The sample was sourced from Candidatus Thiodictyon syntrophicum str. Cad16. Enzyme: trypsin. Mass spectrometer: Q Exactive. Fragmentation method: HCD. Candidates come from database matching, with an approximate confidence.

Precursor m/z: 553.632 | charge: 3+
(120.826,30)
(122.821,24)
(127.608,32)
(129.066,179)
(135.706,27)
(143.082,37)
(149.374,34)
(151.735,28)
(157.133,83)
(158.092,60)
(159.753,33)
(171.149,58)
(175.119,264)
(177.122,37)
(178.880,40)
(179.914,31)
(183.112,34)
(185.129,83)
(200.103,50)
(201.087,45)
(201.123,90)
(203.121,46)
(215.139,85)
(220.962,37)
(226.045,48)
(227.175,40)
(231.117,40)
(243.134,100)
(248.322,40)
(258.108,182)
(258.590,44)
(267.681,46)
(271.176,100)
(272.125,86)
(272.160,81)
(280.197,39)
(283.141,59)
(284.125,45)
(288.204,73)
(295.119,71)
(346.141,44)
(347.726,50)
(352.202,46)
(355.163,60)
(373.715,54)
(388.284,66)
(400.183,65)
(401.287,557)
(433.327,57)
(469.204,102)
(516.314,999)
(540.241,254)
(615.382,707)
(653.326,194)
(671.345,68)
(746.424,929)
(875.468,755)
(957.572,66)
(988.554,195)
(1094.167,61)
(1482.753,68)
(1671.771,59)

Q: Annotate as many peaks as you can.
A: y1 +R 175.12; y2 +L 288.20; y3 +L 401.29; y4 +D 516.31; y5 +V 615.38; y6 +M 746.42; y6^2 373.72; y7 +E 875.47; y8 +L 988.55; b2 +GA 129.07; b3 +E 258.11; b5 +AA 400.18; y1-NH3 158.09; y2-NH3 271.18; b8-H2O 653.33; internal-AA 143.08; internal-AL-CO 157.13; internal-LS-H2O 183.11; internal-AL 185.13; internal-AE 201.09; internal-LS 201.12; internal-MV-CO 203.12; internal-LE-CO 215.14; internal-LL 227.18; internal-MV 231.12; internal-LE 243.13; internal-AEA 272.13; internal-ALS 272.16; internal-MVD 346.14

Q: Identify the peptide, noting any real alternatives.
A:
- GAEAALSALEMVDLLR [99%]

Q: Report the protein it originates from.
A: 6,7-dimethyl-8-ribityllumazine synthase (ribH, A0A2K8UEQ9), residues 138 to 153.

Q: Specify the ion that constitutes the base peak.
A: The ion y4 gives the peak at m/z 516.314; it corresponds to the last 4 residues (DLLR), charge 1+.